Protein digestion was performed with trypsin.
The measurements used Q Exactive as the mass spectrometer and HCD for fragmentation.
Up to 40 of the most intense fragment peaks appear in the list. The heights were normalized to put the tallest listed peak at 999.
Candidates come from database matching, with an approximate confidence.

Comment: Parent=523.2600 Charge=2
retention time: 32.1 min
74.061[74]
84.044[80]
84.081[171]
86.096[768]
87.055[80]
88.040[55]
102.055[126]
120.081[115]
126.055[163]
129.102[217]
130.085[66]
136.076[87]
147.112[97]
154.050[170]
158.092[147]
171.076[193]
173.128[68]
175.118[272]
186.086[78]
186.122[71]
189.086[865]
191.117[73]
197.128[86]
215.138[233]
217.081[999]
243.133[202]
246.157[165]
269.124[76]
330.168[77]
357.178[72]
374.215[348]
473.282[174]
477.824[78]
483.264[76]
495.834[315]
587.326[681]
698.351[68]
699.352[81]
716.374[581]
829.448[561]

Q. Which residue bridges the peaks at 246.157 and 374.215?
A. The peaks are 128.058 apart, matching glutamine (Q) with residue mass 128.059.

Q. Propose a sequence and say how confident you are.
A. SELENVQAR
Match probability: 0.90

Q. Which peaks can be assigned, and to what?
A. immonium E-18 = 84.044, immonium L/I = 86.096, immonium N = 87.055, immonium E = 102.055, y1-17 = 158.092, y1 = 175.118, a2 = 189.086, internal-EL-28 = 215.138, b2 = 217.081, internal-EL = 243.133, y2 = 246.157, b3 = 330.168, internal-LEN = 357.178, y3 = 374.215, y4 = 473.282, y5 = 587.326, y6-18 = 698.351, y6-17 = 699.352, y6 = 716.374, y7 = 829.448

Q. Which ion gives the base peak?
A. m/z 217.081 is assigned as b2, that is, the first 2 residues (SE), charge 1+.

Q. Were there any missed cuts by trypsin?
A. Zero.

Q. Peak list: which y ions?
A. y1, y2, y3, y4, y5, y6 and y7.